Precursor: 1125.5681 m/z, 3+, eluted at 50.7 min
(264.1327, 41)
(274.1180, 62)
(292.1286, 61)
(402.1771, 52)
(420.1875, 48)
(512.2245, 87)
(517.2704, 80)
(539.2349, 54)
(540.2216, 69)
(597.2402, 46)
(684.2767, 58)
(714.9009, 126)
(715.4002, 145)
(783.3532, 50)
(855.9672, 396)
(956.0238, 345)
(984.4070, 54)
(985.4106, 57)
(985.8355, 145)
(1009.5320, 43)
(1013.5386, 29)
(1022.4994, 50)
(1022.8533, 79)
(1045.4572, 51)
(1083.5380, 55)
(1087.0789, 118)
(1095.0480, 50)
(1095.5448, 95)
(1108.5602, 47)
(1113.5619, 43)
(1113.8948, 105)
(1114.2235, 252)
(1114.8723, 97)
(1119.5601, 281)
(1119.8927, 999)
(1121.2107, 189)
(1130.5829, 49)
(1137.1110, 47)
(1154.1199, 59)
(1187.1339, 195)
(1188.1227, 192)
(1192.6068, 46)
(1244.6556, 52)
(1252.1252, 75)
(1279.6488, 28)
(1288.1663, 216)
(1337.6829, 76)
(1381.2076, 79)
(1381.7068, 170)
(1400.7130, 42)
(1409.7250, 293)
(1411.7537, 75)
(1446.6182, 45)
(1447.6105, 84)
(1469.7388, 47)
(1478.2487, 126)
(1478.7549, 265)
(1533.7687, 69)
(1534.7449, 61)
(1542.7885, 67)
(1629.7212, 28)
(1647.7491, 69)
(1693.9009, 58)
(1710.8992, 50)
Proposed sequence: QYQHGSVSDTVFDSIPANPALLTYPRPGTSR 0.99
Mods: none | Elemental formula: C149H228N42O48 | Theoretical neutral mass: 3373.6691 Da | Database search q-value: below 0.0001 | Neutral mass: 3373.682 Da | Residues the ladder does not order: Q1-Y2, T10-V11, S14-I15, P16-N18, P19-R26, G28-R31
Peaks accounted for: 1119.8927 (precursor-NH3+++), 855.9672 (y16++), 956.0238 (y18++), 1409.7250 (y27++), 1119.5601 (precursor-H2O+++), 1478.7549 (b27++ isotope), 1288.1663 (y24++), 1187.1339 (y22++), 1381.7068 (y26++ isotope), 715.4002 (y13++ isotope), 985.8355 (y28+++), 1478.2487 (b27++), 714.9009 (y13++), 1087.0789 (y20++), 1447.6105 (b13-NH3), 517.2704 (y5), 1381.2076 (y26++), 1337.6829 (y25++), 1411.7537 (y13-NH3), 1647.7491 (b15-NH3), 1533.7687 (y29-NH3++), 540.2216 (b4-NH3), 274.1180 (b2-H2O), 292.1286 (b2), 684.2767 (b6-NH3), 1693.9009 (y16-NH3), 985.4106 (b9-NH3), 539.2349 (b4-H2O), 984.4070 (b9-H2O), 1244.6556 (y23++), 402.1771 (b3-H2O), 783.3532 (b7-NH3), 1710.8992 (y16), 1130.5829 (y10-NH3), 420.1875 (b3), 1469.7388 (b27-NH3++), 597.2402 (b5-NH3), 1446.6182 (b13-H2O), 1400.7130 (y27-H2O++), 264.1327 (a2), 1013.5386 (y19++), 1279.6488 (y24-NH3++)

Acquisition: The sample under study is from Homo sapiens. Recorded for this sample: strain: HEK293T; material: cells; treatment: paclitaxel (mitotic arrest); time: mitosis; medium: DMEM with 10% fetal bovine serum; extract: anti-FLAG immunoprecipitation, in-gel digest. Enzymatic digestion was performed using trypsin. The measurements used Q Exactive HF as the mass spectrometer and HCD for fragmentation.